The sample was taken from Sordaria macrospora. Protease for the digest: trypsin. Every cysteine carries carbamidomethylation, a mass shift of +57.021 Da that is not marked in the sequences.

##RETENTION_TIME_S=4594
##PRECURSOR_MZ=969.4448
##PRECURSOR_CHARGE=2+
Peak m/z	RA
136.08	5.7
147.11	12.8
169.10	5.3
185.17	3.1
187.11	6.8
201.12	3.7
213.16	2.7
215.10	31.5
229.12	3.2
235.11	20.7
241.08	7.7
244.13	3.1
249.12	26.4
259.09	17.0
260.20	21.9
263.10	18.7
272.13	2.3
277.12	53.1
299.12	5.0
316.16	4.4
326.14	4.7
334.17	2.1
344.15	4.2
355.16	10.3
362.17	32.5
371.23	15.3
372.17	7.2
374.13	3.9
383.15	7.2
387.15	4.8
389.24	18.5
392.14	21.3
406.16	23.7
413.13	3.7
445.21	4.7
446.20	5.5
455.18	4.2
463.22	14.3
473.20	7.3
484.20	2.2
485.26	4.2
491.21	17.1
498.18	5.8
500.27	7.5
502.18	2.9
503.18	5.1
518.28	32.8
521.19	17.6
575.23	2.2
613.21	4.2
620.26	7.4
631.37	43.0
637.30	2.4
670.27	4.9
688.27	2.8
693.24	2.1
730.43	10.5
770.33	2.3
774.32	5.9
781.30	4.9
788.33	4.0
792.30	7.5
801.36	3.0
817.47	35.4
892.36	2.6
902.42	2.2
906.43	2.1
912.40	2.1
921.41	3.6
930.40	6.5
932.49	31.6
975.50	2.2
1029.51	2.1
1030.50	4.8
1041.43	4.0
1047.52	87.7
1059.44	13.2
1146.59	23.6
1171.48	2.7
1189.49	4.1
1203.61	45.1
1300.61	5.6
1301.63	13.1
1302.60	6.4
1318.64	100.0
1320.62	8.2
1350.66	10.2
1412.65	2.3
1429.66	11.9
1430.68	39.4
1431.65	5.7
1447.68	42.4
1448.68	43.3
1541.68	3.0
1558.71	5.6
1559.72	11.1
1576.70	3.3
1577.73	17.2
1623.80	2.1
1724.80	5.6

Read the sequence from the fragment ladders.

The precursor is at m/z 969.4448, its charge is 2+, and its neutral mass is 1936.875 Da.

y ladder as read from the C-terminus, with water plus a proton (19.018) as the base:
y1 147.11: +128.09 = K
y2 260.20: +113.09 = L/I
y3 389.24: +129.04 = E
y4 518.28: +129.04 = E
y5 631.37: +113.09 = L/I
y6 730.43: +99.06 = V
y7 817.47: +87.04 = S
y8 932.49: +115.02 = D
y9 1047.52: +115.03 = D
y10 1146.59: +99.07 = V
y11 1203.61: +57.02 = G
y12 1318.64: +115.03 = possibly D
y13 1447.68: +129.04 = E
Final y -> MH+: 490.20 = a gap (residues unknown)

Series: b; read from: N-terminus; start: a proton (1.007):
b2 215.10: +214.09 = a mass that would fit D + V
b3 362.17: +147.07 = F
b4 491.21: +129.04 = E
b5 620.26: +129.05 = E
b7 792.30: +172.04 = a mass that would fit D + G

So far the sequence reads [214.09 Da]FEE[115.03 Da]GVDDSVLEELK, with masses in place of the unread parts. L = Leu or Ile.

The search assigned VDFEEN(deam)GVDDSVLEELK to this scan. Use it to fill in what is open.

214.09: VD, 214.095 by calculation
115.03: N(deam), 115.027 by calculation
Total: 1936.879 Da calculated, 1936.875 Da from the precursor.

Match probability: 99%
Matched peaks:
y1 147.11
y2 260.20
y3 389.24
y4 518.28
y5 631.37
y6 730.43
y7 817.47
y8 932.49
y9 1047.52
y10 1146.59
y11 1203.61
y12 1318.64
y13 1447.68
b2 215.10
b3 362.17
b4 491.21
b5 620.26
b7 792.30
y3-H2O 371.23
y4-H2O 500.27
y9-H2O 1029.51
y9-NH3 1030.50
y13-H2O 1429.66
y14-H2O 1558.71
a2 187.11
a3 334.17
a4 463.22
internal-VL-CO 185.17
internal-VL 213.16
internal-DF-CO 235.11
internal-EE-H2O 241.08
internal-FE-CO 249.12
internal-EE 259.09
internal-DF 263.10
internal-N(deam)GV 272.13
internal-FE 277.12
internal-LEE 372.17
internal-N(deam)GVD 387.15
internal-DFE 392.14
internal-FEE 406.16
internal-LEEL 485.26
internal-DFEE 521.19
y13 isotope 1448.68